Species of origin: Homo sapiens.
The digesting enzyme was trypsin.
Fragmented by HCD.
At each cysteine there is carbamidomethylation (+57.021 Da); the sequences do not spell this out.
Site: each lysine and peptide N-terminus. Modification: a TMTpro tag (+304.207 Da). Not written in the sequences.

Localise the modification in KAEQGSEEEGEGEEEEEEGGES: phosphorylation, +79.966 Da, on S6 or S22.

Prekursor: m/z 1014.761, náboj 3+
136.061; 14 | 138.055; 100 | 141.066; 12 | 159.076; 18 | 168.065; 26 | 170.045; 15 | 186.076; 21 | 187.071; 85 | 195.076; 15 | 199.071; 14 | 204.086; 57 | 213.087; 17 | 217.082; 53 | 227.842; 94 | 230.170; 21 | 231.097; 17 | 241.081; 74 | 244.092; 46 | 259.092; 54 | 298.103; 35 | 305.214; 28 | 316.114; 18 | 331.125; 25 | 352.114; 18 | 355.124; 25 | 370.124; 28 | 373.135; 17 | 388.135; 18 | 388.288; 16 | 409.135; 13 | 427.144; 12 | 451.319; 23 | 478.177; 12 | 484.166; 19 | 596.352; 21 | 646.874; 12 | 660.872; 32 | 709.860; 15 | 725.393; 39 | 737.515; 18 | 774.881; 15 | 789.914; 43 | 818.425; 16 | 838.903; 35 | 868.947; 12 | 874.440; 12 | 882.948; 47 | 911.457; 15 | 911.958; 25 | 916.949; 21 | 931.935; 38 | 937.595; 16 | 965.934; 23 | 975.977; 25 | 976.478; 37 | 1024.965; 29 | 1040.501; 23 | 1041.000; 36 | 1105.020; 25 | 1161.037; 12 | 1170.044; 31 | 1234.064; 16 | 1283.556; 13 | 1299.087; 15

The location is S6: KAEQGS(ph)EEEGEGEEEEEEGGES. For b9++ at 838.903, b11++ at 931.935 and b13++ at 1024.965, S6 gives a match and placement on S22 gives none.

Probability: 99%
Ions assigned: 217.082 is y2-H2O+; 882.948 is b11-H3PO4++; 244.092 is int GEG; 789.914 is b9-H3PO4++; 725.393 is b8-H3PO4++; 931.935 is b11++; 976.478 is b13-H3PO4++ iso1; 1041.000 is b14-H3PO4++ iso1; 298.103 is int EEG-H2O; 838.903 is b9++; 660.872 is b7-H3PO4++; 1024.965 is b13++; 370.124 is int EEE-H2O; 305.214 is whole tag; 975.977 is b13-H3PO4++; 911.958 is b12-H3PO4++ iso1; 331.125 is y4-H2O+; 1105.020 is b15-H3PO4++; 1040.501 is b14-H3PO4++; 596.352 is b6-H3PO4++; 737.515 is b1+; 316.114 is int EEG; 388.135 is int EEE; 373.135 is int EGEG; 1234.064 is b17-H3PO4++; 818.425 is b10-H3PO4++; 937.595 is b3+; 911.457 is b12-H3PO4++; 709.860 is b7++; 478.177 is y5+